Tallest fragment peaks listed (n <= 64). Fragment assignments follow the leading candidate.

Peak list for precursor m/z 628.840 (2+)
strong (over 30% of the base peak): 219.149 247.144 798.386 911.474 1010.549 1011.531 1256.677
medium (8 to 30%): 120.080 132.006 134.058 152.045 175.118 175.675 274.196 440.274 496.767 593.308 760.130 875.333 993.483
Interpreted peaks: 911.47 (y7), 247.14 (b2), 219.15 (a2), 798.39 (y6), 1256.68 (precursor), 1010.55 (y8), 496.77 (y8-H2O++), 440.27 (y3), 120.08 (F immonium), 175.12 (y1)
Top hit: FVVLNEDHKR [99%]
Modifications: none; Formula: C56H89N17O16; Intensity explained: 73%; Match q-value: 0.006; From protein: Flavin reductase (NADPH) (LOC113504959, A0A7E5WRL5); Position in protein: 125-134; Neutral mass: 1255.665 Da; Stretches of unproven order: F1-V2, N5-D7, H8-K9

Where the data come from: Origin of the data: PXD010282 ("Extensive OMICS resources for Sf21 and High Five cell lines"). Species in the dataset: Spodoptera frugiperda and Trichoplusia ni. Recorded for this sample: strain: High Five; material: cells; extract: tryptic peptides, high pH reversed-phase prefractionated; method: MaxQuant Andromeda peak list, HCD FTMS. The digesting enzyme was trypsin. These are deconvoluted peaks, so an ion of higher charge, the precursor included, can appear at its 1+ m/z.